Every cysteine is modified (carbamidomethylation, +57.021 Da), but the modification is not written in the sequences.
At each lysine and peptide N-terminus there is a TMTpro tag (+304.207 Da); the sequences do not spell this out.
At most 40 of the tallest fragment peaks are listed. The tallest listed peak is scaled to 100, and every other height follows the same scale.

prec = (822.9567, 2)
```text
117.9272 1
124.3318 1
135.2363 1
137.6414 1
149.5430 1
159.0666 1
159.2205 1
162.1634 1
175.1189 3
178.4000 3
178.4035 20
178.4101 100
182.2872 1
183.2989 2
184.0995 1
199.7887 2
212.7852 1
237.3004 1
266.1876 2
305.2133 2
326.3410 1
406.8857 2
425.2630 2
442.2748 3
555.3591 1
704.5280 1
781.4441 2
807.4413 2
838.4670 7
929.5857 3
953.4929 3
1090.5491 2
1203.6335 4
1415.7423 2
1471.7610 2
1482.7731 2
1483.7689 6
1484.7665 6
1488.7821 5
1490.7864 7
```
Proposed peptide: HLHDNWILHR
Conf.: 0.90
Modified residues: only the fixed ones | Molecular formula: C69[13C]7H114N22[15N]2O17 | Theoretical neutral mass: 1643.8969 Da | Precursor mass error: +1.2 ppm | Explained intensity: 14% | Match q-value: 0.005 | Observed mass: 1643.899 Da
Ion assignments:
```text
117.9272 1 <n/a>
124.3318 1 <n/a>
135.2363 1 <n/a>
137.6414 1 <n/a>
149.5430 1 <n/a>
159.0666 1 <n/a>
159.2205 1 <n/a>
162.1634 1 <n/a>
175.1189 3 <y1>
178.4000 3 <n/a>
178.4035 20 <n/a>
178.4101 100 <n/a>
182.2872 1 <n/a>
183.2989 2 <n/a>
184.0995 1 <n/a>
199.7887 2 <n/a>
212.7852 1 <n/a>
237.3004 1 <n/a>
266.1876 2 <n/a>
305.2133 2 <cleaved tag>
326.3410 1 <n/a>
406.8857 2 <n/a>
425.2630 2 <y3>
442.2748 3 <b1>
555.3591 1 <b2>
704.5280 1 <n/a>
781.4441 2 <n/a>
807.4413 2 <b4>
838.4670 7 <y6>
929.5857 3 <n/a>
953.4929 3 <y7>
1090.5491 2 <y8>
1203.6335 4 <y9>
1415.7423 2 <n/a>
1471.7610 2 <n/a>
1482.7731 2 <n/a>
1483.7689 6 <n/a>
1484.7665 6 <n/a>
1488.7821 5 <n/a>
1490.7864 7 <n/a>
```

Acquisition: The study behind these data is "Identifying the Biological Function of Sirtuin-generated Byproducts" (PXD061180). Sample source (organism): Homo sapiens. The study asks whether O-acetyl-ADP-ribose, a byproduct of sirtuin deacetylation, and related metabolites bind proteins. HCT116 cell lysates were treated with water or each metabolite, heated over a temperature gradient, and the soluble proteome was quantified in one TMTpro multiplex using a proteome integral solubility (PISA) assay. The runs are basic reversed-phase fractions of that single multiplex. Experimental condition: strain: HCT116; material: cell lysate; extract: soluble fraction after 48-58 °C heat gradient; multiplexed treatments: water control, O-acetyl-ADP-ribose, ADP-ribose, nicotinamide, NAD, AMP (1 mM each). Cleavage enzyme: trypsin. MS2 spectra: HCD, acquired on Orbitrap Fusion Lumos.